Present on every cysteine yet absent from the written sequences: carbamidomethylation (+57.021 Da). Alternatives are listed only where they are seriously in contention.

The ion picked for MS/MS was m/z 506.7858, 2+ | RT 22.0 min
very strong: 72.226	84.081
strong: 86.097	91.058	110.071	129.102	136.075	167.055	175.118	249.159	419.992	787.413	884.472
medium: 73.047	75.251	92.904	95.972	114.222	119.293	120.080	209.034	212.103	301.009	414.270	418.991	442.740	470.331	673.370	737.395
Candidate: KPNVNVWR
Probability correct: 99%
Monoisotopic mass: 1011.5614 Da
Share of listed intensity explained: 33%
Backbone bonds with an ion: 4 of 7
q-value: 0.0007
Peak labels:
- K-17 immonium, 84.081
- y1, 175.118
- y7^2+, 442.740
- y5, 673.370
- y6, 787.413
- y7, 884.472

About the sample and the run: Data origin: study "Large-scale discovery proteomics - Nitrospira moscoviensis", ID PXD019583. Organism(s): Nitrospira moscoviensis. Experimental condition: run type: fraction series; strain: M-1; genome: NZ_CP011801.1; material: cells; medium: NOB mineral salts medium with nitrite; setting: membrane bioreactor, steady state; extract: soluble protein fraction, high pH reversed-phase fractionated; fraction: high pH fraction 6. For digestion, trypsin was used. Spectrometer: Q Exactive.